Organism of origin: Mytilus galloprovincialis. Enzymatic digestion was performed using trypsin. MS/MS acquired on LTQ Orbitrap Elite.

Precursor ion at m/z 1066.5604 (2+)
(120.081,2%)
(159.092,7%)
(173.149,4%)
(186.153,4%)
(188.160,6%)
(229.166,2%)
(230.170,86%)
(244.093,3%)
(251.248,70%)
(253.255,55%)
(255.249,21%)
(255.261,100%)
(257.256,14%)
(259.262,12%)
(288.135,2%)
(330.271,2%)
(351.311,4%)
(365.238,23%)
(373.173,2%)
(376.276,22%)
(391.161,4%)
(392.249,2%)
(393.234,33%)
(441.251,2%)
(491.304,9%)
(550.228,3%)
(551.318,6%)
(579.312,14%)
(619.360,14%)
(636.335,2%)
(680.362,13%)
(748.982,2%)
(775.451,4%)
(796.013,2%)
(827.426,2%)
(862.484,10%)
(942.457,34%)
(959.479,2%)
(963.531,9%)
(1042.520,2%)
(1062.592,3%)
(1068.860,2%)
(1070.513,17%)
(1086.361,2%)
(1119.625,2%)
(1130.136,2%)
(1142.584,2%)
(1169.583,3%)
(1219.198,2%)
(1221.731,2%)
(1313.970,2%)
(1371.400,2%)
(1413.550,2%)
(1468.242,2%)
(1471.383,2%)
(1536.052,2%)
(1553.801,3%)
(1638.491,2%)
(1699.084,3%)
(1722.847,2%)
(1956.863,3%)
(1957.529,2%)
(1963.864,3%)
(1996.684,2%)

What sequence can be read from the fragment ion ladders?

For precursor m/z 1066.5604 and charge 2+: neutral mass 2131.106 Da.

Stepping through the y ions from the C-terminus, beginning from water plus a proton (19.018):
y1 376.276: +357.258 = K(+229.16)
y2 491.304: +115.028 = D
y3 619.360: +128.056 = Q
y ion 775.451: +156.091 = a mass that would fit R, or G + V
y ion 862.484: +87.033 = S
y ion 963.531: +101.047 = T
y ion 1062.592: +99.061 = V
y ion 1553.801: +491.209 = residues left unassigned
From the last y ion up to MH+: 578.31 = a mass that would fit W + Y, after taking off the terminal +229.16

Reading the b ions from the N-terminus, with a proton (1.007) as the start:
b1 393.234: +392.227 = Y with the terminal +229.16
b2 579.312: +186.078 = W
b3 680.362: +101.050 = T
b4 827.426: +147.064 = F
b5 942.457: +115.031 = D
b6 1070.513: +128.056 = Q
b7 1169.583: +99.070 = V

Putting the steps together: (tmt)-YWTFDQVTS[156.091]QDK(tmt). This is not a full sequence.

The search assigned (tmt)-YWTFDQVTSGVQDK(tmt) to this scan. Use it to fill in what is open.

156.091 = GV (calculated 156.090)
Calculated mass 2131.099 Da; observed 2131.106 Da.

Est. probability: 99%
Explained peaks: y1 376.276, y2 491.304, y3 619.360, y5 775.451, y6 862.484, y7 963.531, y8 1062.592, y12 1553.801, b1 393.234, b2 579.312, b3 680.362, b4 827.426, b5 942.457, b6 1070.513, b7 1169.583, y13-NH3 1722.847, a1 365.238, a2 551.318, a6 1042.520, int. FDQ 391.161, int. WTFD 550.228, imm(F) 120.081, imm(W) 159.092, intact tag 230.170